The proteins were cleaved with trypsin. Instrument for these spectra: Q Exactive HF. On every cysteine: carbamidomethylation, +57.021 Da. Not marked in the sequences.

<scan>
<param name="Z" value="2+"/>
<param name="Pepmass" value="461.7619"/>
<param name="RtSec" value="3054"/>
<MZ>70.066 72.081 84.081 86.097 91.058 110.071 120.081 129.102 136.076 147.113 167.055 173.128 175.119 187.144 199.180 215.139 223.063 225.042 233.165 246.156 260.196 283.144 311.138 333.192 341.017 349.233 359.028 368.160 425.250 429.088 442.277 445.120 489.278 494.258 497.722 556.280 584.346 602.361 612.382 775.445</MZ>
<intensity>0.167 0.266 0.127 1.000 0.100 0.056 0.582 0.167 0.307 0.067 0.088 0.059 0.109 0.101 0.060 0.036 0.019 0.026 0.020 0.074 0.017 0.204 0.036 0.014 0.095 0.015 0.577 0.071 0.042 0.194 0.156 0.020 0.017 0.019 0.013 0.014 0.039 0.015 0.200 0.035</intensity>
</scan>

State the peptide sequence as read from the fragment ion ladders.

Since the precursor at m/z 461.7619 has charge 2+, its neutral mass is 921.509 Da.

The y series is read from the C-terminus and starts from water plus a proton (19.018):
y1 175.119: +156.101 = R
y ion 442.277: +267.158 = a gap, not read here
y ion 612.382: +170.105 = a mass that would fit A + V, or G + L/I
y ion 775.445: +163.063 = Y
Gap between the last y ion and the whole peptide (MH+): 147.07 = F

b ladder from the N-terminus, baseline proton = 1.007:
b2 311.138: +310.131 = a mass that would fit F + Y
b3 368.160: +57.022 = G

Given the precursor mass, the b ion at 368.160 and the y ion at 442.277 break bonds that are 113.09 apart: L/I

Sequence with mass gaps: FYGL[gap 267.158]R. L stands for leucine or isoleucine, which have the same mass.

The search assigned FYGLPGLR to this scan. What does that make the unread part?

Gap 267.158 -> PGL (267.158)
Peptide mass: 921.507 Da (calculated).

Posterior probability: 0.99
Marked peaks: [(70.066, "imm P"), (86.097, "imm L/I"), (120.081, "imm F"), (136.076, "imm Y"), (175.119, "y1"), (283.144, "a2"), (311.138, "b2"), (368.160, "b3"), (425.250, "y4-NH3"), (442.277, "y4"), (612.382, "y6"), (775.445, "y7")]